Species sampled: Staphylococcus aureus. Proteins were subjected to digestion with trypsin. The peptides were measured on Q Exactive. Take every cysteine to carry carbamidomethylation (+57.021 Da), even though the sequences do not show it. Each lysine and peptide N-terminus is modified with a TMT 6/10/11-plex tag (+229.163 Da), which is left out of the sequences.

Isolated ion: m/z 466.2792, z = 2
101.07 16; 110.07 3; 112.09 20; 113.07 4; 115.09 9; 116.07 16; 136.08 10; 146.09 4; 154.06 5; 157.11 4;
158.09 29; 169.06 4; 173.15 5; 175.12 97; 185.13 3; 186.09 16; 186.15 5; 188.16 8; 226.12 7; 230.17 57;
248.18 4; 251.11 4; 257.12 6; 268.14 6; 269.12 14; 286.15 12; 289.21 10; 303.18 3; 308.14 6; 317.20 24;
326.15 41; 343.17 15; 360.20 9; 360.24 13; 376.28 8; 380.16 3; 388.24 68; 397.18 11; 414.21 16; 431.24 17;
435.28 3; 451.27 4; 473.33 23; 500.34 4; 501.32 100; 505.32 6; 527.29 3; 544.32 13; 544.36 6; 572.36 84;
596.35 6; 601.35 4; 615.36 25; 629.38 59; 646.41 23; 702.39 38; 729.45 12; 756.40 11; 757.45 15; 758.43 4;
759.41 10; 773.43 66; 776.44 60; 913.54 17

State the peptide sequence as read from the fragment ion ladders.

Charge 2+ and m/z 466.2792 put the neutral mass of the precursor at 930.544 Da.

From a start of water plus a proton (19.018), the y ions read from the C-terminal end:
y1 175.12: +156.10 = R
y2 303.18: +128.06 = Q
y3 360.20: +57.02 = G
y4 431.24: +71.04 = A
y5 544.32: +113.08 = L/I
y6 615.36: +71.04 = A
Whole peptide (MH+) minus the last y ion: 316.19 = S with the terminal +229.16

b series, read from the N-terminus, beginning at a proton (1.007):
b1 317.20: +316.19 = S with the terminal +229.16
b2 388.24: +71.04 = A
b3 501.32: +113.08 = L/I
b4 572.36: +71.04 = A
b5 629.38: +57.02 = G
Subtract the last b ion from the whole peptide (MH+, less water): 284.16 = tentatively Q + R, order unknown

Peptide: SAIAGQR | calculated mass: 930.545 Da. The mass differences alone cannot distinguish L from I.

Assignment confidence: confident
Labelled peaks: {"175.12": "y1", "303.18": "y2", "360.20": "y3", "431.24": "y4", "544.32": "y5", "615.36": "y6", "317.20": "b1", "388.24": "b2", "501.32": "b3", "572.36": "b4", "629.38": "b5", "157.11": "y1-18", "158.09": "y1-17", "286.15": "y2-17", "343.17": "y3-17", "414.21": "y4-17", "527.29": "y5-17", "289.21": "a1", "360.24": "a2", "473.33": "a3", "544.36": "a4", "185.13": "internal AI", "186.09": "internal GQ", "257.12": "internal AGQ", "101.07": "immonium Q", "112.09": "immonium R-17", "230.17": "cleaved tag"}